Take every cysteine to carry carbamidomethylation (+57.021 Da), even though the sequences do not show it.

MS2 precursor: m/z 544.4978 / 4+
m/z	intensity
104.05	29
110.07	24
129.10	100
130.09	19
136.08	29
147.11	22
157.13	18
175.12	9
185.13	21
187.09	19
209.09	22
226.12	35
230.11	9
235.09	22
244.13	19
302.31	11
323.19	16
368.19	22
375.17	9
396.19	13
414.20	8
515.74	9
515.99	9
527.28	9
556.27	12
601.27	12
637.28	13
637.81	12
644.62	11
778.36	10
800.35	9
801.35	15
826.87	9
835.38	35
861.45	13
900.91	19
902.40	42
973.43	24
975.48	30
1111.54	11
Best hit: DKMMNGSHYSYSENRVEK
Confidence: near certain, 99%
Modifications: none
Molecular formula: C90H139N27O32S2
Calculated monoisotopic mass: 2173.9521 Da
Error: +4.6 ppm
Bonds covered: 10 of 17
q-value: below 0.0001
Stretches of unproven order: G6-H8, S10-Y11, S12-E13, N14-E17
Labelled peaks:
104.05 M immonium
110.07 H immonium
129.10 y1-18
130.09 y1-17
136.08 Y immonium
147.11 y1
226.12 b2-18
244.13 b2
323.19 y5(2+)
375.17 b3
515.74 y17(4+)
515.99 y17(4+)+i
556.27 y9(2+)
637.81 y10(2+)
644.62 y16(3+)
778.36 y13(2+)
826.87 y14-17(2+)
835.38 y14(2+)
861.45 y7
900.91 y15(2+)
1111.54 y9

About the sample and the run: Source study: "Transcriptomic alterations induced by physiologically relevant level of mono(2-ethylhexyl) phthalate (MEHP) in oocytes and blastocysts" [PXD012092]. Organism of origin: Bos taurus. The sample: material: in vitro matured oocytes (pool of 200). Protease: trypsin. These spectra were measured on Q Exactive.